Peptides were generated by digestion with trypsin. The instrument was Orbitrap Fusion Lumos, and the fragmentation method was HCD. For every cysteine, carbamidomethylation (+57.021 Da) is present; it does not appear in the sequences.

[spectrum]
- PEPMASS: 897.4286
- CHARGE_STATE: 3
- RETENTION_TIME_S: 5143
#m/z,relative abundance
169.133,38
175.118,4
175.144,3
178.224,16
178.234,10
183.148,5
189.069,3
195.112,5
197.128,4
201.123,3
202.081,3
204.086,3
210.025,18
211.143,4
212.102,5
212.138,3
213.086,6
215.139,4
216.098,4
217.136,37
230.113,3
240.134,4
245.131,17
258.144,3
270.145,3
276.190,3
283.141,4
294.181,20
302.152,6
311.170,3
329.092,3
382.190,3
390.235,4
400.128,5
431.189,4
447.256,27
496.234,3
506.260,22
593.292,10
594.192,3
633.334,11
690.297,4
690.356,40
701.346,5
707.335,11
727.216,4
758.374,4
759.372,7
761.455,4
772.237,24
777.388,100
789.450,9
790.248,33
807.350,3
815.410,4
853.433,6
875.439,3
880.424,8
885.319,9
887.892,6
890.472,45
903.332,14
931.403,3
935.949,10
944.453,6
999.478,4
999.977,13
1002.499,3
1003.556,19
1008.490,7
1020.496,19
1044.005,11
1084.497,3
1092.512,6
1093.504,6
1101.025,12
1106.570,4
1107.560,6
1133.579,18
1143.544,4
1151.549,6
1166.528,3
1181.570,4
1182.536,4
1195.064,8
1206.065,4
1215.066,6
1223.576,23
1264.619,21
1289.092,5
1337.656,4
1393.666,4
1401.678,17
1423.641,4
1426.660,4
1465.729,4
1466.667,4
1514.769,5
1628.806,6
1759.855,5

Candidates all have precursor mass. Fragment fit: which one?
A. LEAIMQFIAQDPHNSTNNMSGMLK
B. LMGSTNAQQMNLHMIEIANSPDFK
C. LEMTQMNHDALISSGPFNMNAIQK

B, peptide LMGSTNAQQMNLHMIEIANSPDFK.

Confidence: firm, 99%
Ion assignments: 294.181 is y2, 506.260 is y4, 593.292 is y5, 707.335 is y6, 1020.496 is y9, 1133.579 is y10, 1264.619 is y11, 1401.678 is y12, 701.346 is y12²⁺, 1514.769 is y13, 1628.806 is y14, 1759.855 is y15, 880.424 is y15²⁺, 944.453 is y16²⁺, 1008.490 is y17²⁺, 1044.005 is y18²⁺, 1101.025 is y19²⁺, 1151.549 is y20²⁺, 1195.064 is y21²⁺, 1223.576 is y22²⁺, 1289.092 is y23²⁺, 245.131 is b2, 302.152 is b3, 1426.660 is b13, 935.949 is y16-NH3²⁺, 999.478 is y17-H2O²⁺, 999.977 is y17-NH3²⁺, 1092.512 is y19-NH3²⁺, 1215.066 is y22-NH3²⁺, 1084.497 is b20-NH3²⁺, 217.136 is a2, 382.190 is int(LHM), 496.234 is int(MNLH)